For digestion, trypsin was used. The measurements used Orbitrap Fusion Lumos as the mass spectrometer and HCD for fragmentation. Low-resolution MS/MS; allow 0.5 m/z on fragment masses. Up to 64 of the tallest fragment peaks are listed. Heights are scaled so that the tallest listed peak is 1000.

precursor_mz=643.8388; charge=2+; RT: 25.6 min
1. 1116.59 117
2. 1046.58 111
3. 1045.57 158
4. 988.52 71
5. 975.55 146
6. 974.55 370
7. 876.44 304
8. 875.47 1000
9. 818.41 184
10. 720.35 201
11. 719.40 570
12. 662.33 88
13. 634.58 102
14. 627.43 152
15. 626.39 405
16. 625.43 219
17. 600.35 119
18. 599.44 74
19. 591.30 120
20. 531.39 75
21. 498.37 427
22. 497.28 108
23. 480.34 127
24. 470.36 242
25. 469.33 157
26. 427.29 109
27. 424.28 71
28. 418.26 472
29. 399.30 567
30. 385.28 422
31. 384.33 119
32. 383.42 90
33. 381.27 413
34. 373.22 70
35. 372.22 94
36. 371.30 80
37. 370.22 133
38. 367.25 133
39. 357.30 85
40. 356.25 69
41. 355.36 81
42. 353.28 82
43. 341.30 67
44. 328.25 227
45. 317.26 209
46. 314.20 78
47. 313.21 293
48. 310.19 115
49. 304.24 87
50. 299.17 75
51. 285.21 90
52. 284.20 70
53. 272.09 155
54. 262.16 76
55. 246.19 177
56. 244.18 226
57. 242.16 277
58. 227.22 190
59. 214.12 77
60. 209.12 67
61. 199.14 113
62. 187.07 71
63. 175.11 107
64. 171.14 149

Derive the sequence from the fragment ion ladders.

The precursor at m/z 643.8388, charge 2+, has a neutral mass of 1285.663 Da.

With water plus a proton (19.018) as the starting point, the y ladder from the C-terminus reads:
y1 175.11: +156.09 = R
y2 304.24: +129.13 = E
y(n) 591.30: +287.06 = maybe M + R, or T + W; order not shown
y(n) 662.33: +71.03 = A
y(n) 719.40: +57.07 = G
y(n) 818.41: +99.01 = V
y(n) 875.47: +57.06 = G
y(n) 974.55: +99.08 = V
y(n) 1045.57: +71.02 = A
y(n) 1116.59: +71.02 = A
Last y ion to MH+: 170.08 = maybe A + V, or G + L/I; order not shown

For the b series, read from the N-terminus and start from a proton (1.007):
b2 171.14: +170.13 = maybe A + V, or G + L/I; order not shown
b3 242.16: +71.02 = A
b4 313.21: +71.05 = A
b(n) 469.33: +156.12 = maybe R, or G + V; order not shown
b(n) 625.43: +156.10 = maybe R, or G + V; order not shown

So far the sequence reads [170.13 Da]AAVGVGA[287.06 Da]ER, with masses in place of the unread parts.

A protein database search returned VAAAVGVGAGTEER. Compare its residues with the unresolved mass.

- VA: calculated 170.106, observed 170.13
- GTE: calculated 287.112, observed 287.06
Calculated mass 1285.663 Da; observed 1285.663 Da.

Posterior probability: 0.99
Identified fragments: 171.14 (b2), 175.11 (y1), 214.12 (a3), 242.16 (b3), 285.21 (a4), 304.24 (y2), 313.21 (b4), 384.33 (a5), 469.33 (b6), 591.30 (y5), 625.43 (b8), 662.33 (y6), 719.40 (y7), 720.35 (y7 isotope), 818.41 (y8), 875.47 (y9), 876.44 (y9 isotope), 974.55 (y10), 975.55 (y10 isotope), 1045.57 (y11), 1046.58 (y11 isotope), 1116.59 (y12)